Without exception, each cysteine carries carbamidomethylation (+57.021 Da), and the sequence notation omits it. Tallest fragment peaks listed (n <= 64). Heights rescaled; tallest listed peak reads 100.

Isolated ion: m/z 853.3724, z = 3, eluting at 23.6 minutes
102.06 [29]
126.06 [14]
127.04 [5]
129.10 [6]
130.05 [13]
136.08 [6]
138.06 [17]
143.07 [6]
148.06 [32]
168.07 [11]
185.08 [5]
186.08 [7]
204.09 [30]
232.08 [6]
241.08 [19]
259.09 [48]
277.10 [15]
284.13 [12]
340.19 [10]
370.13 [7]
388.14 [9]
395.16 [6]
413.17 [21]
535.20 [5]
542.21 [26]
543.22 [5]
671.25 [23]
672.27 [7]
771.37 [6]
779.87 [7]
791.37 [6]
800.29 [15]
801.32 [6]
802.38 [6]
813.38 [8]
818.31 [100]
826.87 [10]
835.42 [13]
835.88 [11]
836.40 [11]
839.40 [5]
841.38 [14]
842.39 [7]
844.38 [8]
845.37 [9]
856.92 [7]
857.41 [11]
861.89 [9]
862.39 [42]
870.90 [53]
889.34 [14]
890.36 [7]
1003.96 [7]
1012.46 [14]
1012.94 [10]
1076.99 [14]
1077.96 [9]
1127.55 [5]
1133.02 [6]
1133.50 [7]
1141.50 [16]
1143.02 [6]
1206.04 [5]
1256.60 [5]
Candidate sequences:
1. LPEPM[Oxidation]QESKAEGNNQAPGEEEEE (prob. 90%)
Modifications: oxidation on M5
Formula: C103H160N28O46S
Calculated monoisotopic mass: 2557.0762 Da
Precursor mass error: +7.5 ppm
Explained intensity: 63%
Species: Homo sapiens
Neutral mass: 2557.095 Da
Order not fixed by the main ion series: L1-E3, P4-E7, S8-A10, G12-Q15, P17-E19
Fragment ions: 102.06 (E immonium), 130.05 (y1-H2O+), 148.06 (y1+), 259.09 (y2-H2O+), 277.10 (y2+), 284.13 (int. PGE), 340.19 (b3+), 388.14 (y3-H2O+), 413.17 (int. PGEE), 542.21 (int. PGEEE), 671.25 (int. PGEEEE), 800.29 (y7-H2O+), 813.38 (a7+), 818.31 (y7+), 826.87 (b15-NH3++), 841.38 (b7+), 861.89 (b16-H2O++), 862.39 (b16-NH3++), 870.90 (b16++), 889.34 (y8+), 1012.46 (b19++), 1076.99 (b20++), 1127.55 (b10+), 1141.50 (b21++), 1256.60 (b11+)

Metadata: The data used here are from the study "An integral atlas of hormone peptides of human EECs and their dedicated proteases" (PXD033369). Sample organism: Homo sapiens. Human ileum-derived organoids with doxycycline-inducible NEUROG3 were differentiated into enteroendocrine cells to study prohormone processing. CRISPR-Cas9 knockouts of hormone-processing proteases (PCSK1, PCSK2, PCSK1/PCSK2, CPE, CPB1 and others) were compared with parental and wild-type sibling clones by peptidomics of intracellular lysates and stimulated secretomes, in technical triplicates. The sample: genotype: wild type. Digestion enzyme: none used. The measurements were made on Orbitrap Exploris 480.